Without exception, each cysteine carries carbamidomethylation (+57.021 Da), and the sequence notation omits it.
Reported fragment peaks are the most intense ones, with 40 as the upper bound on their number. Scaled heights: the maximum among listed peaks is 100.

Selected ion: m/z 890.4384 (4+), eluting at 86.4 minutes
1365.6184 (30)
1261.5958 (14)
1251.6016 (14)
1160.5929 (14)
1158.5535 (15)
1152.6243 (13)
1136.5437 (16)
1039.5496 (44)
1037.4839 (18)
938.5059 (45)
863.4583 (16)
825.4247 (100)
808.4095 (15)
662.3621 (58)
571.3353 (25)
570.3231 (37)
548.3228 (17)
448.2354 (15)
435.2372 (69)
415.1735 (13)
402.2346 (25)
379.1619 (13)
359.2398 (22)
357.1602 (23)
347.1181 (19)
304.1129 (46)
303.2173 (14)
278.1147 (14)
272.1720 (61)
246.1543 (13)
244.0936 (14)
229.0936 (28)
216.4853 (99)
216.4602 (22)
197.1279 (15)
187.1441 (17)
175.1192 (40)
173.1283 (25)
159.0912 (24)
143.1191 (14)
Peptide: SLDNVVYKPWQYHAVTDTECLTLYNIYPR - 90%
Chemical formula: C163H240N40O48S | Monoisotopic mass: 3557.7289 Da | Precursor mass error: -1.2 ppm | Measured neutral mass: 3557.724 Da
Fragment annotation: immonium W = 159.0912, a2 = 173.1283, y1 = 175.1192, y2 = 272.1720, internal-YN = 278.1147, y3 = 435.2372, y4 = 548.3228, y5 = 662.3621, y6-NH3 = 808.4095, y6 = 825.4247, y7 = 938.5059, y8 = 1039.5496, y9 = 1152.6243, b21-H2O 2+ = 1251.6016

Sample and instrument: The sample derives from Bos taurus. Enzyme used for proteolysis: trypsin. These are HCD spectra acquired on Q Exactive HF.